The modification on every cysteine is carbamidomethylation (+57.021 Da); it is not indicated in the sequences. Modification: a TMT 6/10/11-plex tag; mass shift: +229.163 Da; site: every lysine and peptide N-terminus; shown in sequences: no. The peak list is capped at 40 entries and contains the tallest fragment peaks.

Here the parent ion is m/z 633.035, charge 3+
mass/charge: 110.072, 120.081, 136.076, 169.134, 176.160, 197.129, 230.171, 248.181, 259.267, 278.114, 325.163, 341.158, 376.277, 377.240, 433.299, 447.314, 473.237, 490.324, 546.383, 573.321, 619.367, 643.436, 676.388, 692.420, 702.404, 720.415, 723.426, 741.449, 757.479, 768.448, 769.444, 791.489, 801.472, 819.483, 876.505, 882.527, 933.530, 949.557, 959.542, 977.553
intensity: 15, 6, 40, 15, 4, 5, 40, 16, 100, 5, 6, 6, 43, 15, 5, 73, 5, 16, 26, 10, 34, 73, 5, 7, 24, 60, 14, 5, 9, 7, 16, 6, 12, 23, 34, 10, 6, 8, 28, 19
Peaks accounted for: {"376.28": "y1 +K", "447.31": "y2 +A", "546.38": "y3 +V", "643.44": "y4 +P", "757.48": "y5 +N", "377.24": "b1 +F", "490.32": "b2 +I", "619.37": "b3 +E", "720.42": "b4 +T", "819.48": "b5 +V", "876.51": "b6 +G", "977.55": "b7 +T", "702.40": "b4-H2O", "801.47": "b5-H2O", "959.54": "b7-H2O", "692.42": "a4", "791.49": "a5", "949.56": "a7", "169.13": "internal-PV-CO", "197.13": "internal-PV", "278.11": "internal-YN", "120.08": "immonium F", "136.08": "immonium Y", "230.17": "intact tag"}
Interpretation: FIETVGTYNPVAK (prob. 99%)
Formula: C83[13C]8H143N17[15N]2O24
Cleavages seen: 12 of 12
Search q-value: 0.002
Source protein: Small ribosomal subunit protein bS16 (rpsP, P21474)
Protein positions: 33-45
Taxon: Bacillus subtilis
Measured neutral mass: 1896.083 Da

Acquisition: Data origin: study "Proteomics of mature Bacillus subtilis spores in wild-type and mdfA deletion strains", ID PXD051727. Taxonomy: Bacillus subtilis PY79. Sample conditions: strain: PY79; material: mature spores; extract: high pH reversed-phase peptide fraction; fraction: 5. Proteolysis: trypsin. MS/MS acquired on Orbitrap Fusion.